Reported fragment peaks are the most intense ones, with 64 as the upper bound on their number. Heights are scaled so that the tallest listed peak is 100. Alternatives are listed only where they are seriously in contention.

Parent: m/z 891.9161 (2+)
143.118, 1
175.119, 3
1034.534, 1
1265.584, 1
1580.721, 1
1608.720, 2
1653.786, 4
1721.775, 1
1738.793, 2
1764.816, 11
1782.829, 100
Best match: ESNGLPEGTYYYIVR with a sodium ion in place of a proton (+21.982 Da); the site is not settled
Certainty: 40%
Explained peaks:
143.118, 1 [unassigned]
175.119, 3 [y1]
1034.534, 1 [y8]
1265.584, 1 [y10-NH3]
1580.721, 1 [a14]
1608.720, 2 [b14]
1653.786, 4 [y14]
1721.775, 1 [unassigned]
1738.793, 2 [unassigned]
1764.816, 11 [unassigned]
1782.829, 100 [p]

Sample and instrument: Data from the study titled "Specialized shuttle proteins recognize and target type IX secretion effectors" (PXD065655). Organism of origin: Flavobacterium johnsoniae. Sample details: strain: CJ1827 (streptomycin-resistant derivative of ATCC 17061); material: cell lysate; medium: Casitone Yeast Extract (CYE); extract: anti-GFP co-immunoprecipitation after DSSO cross-linking. Proteins were subjected to digestion with trypsin. The instrument used was Q Exactive Plus. Fragment peaks have been charge-reduced to 1+ wherever their charge could be determined.